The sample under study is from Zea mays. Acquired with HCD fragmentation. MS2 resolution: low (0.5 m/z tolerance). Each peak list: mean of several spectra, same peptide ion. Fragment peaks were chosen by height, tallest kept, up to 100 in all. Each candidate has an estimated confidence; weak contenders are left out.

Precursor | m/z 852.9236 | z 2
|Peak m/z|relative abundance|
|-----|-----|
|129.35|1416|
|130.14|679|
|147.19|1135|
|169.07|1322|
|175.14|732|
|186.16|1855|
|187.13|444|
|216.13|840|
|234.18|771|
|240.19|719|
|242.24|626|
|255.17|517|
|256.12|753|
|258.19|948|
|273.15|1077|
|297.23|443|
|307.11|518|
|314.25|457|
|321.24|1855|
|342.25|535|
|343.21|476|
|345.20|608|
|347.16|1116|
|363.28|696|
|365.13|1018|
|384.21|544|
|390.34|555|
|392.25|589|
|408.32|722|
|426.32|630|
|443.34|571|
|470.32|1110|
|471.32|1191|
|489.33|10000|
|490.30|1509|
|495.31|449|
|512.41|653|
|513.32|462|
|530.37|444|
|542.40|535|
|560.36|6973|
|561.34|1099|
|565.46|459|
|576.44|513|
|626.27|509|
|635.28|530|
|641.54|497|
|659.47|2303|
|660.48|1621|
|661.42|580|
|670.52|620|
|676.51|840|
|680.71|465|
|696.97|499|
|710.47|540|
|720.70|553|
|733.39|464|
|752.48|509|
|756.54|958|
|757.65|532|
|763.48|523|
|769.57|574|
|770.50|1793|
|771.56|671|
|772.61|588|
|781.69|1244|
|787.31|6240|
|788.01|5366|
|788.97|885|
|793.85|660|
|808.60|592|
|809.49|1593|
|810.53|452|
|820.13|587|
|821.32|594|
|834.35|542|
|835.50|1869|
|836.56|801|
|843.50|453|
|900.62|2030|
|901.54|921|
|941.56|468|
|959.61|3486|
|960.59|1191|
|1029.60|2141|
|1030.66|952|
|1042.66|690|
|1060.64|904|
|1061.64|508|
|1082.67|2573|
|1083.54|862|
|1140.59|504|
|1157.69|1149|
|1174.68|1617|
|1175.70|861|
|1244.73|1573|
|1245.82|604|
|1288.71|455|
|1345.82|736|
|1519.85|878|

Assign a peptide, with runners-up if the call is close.
GQSSTSQEIQVAPASSK (secure)

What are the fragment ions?
y1 (147.19), y2 (234.18), y3 (321.24), y4 (392.25), y5 (489.33), y6 (560.36), y7 (659.47), y9 (900.62), y10 (1029.60), y11 (1157.69), y12 (1244.73), y13 (1345.82), y15 (1519.85), b2 (186.16), b3 (273.15), b7 (676.51), y2-18 (216.13), y5-18 (471.32), y6-18 (542.40), y8-18 (769.57), y8-17 (770.50), y11-17 (1140.59), b2-17 (169.07), b3-18 (255.17), b3-17 (256.12), b4-18 (342.25), b5-18 (443.34), b6-18 (530.37), y8 or b8-18 (787.31), y5 isotope (490.30), y6 isotope (561.34), y8-17 isotope (771.56), y9 isotope (901.54), y10 isotope (1030.66), y12 isotope (1245.82)

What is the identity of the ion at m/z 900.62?
The m/z 900.62 peak is y9, meaning the last 9 residues (IQVAPASSK), charge 1+.

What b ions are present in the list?
b2, b3 and b7.